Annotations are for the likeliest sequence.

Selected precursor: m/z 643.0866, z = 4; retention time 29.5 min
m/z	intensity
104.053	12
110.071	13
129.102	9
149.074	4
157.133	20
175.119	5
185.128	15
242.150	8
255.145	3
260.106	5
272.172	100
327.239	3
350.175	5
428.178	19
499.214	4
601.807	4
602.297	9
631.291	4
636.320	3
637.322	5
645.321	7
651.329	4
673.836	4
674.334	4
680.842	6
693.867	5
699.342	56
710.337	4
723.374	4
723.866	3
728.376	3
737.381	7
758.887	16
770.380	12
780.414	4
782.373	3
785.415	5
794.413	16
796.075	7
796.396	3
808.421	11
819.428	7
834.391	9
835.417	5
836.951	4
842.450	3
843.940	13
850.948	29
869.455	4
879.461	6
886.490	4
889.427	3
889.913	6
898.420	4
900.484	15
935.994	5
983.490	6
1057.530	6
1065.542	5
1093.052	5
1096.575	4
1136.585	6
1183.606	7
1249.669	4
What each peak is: 175.119 [y1 +R], 272.172 [y2 +P], 699.342 [y6], 350.175 [y6^2+], 770.380 [y7 +A], 869.455 [y8 +V], 983.490 [y9 +N], 1096.575 [y10 +L], 1183.606 [y11 +S], 185.128 [b2 +IA], 242.150 [b3 +G], 1136.585 [b11], 1249.669 [b12 +I], 693.867 [b13^2+ +H], 737.381 [b14^2+ +S], 850.948 [b16^2+ +LN], 900.484 [b17^2+ +V], 935.994 [b18^2+ +A], 728.376 [b21^3+ +PSQ], 255.145 [y2-17], 842.450 [b9-17], 157.133 [a2], 428.178 [int PSQD], 110.071 [Imm-H]
Peptide: IAGLFSGRGYNIHSLNVAPSQDPR [99%]
Monoisotopic mass: 2568.3197 Da; Error: -0.9 ppm; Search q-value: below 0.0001; Species: Akkermansia muciniphila; Observed mass: 2568.317 Da; Order not fixed by the main ion series: I1-A2, L4-N11, P19-Q21

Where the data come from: In terms of species, the sample is from Akkermansia muciniphila ATCC BAA-835. Conditions of this sample: strain: MucT (ATCC BAA-835); material: cells; medium: basal medium; treatment: vehicle control; time: 21 h. The protein sample was treated with trypsin for digestion. MS2 spectra: HCD, acquired on Orbitrap Exploris 480.